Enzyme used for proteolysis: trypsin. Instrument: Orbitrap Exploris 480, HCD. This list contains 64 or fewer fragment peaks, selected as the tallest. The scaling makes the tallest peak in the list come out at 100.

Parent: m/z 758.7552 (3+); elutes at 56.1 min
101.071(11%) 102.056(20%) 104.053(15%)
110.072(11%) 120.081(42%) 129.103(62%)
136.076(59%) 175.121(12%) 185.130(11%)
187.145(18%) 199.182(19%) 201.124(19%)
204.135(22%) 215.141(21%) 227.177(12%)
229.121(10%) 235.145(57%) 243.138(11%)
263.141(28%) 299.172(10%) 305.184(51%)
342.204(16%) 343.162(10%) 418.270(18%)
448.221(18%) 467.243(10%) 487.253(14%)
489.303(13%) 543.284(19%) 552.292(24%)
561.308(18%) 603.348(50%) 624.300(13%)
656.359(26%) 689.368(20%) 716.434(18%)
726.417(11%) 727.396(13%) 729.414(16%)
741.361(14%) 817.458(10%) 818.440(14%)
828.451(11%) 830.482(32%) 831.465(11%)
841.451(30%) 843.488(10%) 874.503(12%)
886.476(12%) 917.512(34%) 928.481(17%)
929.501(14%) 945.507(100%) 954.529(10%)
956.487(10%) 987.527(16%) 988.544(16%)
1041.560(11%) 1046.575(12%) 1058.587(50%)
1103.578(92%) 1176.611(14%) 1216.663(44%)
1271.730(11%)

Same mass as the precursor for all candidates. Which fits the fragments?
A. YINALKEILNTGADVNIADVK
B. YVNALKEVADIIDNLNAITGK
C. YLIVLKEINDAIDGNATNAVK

Final answer: B, YVNALKEVADIIDNLNAITGK.

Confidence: 99%
Annotated peaks:
E immonium	102.056
y1-H2O	129.103
Y immonium	136.076
int(AL)	185.130
int(IT-CO)	187.145
int(II-CO)	199.182
y4-NH3^2	201.124
y2	204.135
int(IT)	215.141
int(II)	227.177
int(EV)	229.121
a2	235.145
b2	263.141
int(NAL)	299.172
y3	305.184
int(DII)	342.204
int(IDN)	343.162
y4	418.270
b4	448.221
y5	489.303
b10^2	552.292
b5	561.308
y6	603.348
y7	716.434
b7	818.440
y8	830.482
b8	917.512
y9-NH3	928.481
y9	945.507
b9	988.544
y10-NH3	1041.560
y10	1058.587
b10	1103.578
b11	1216.663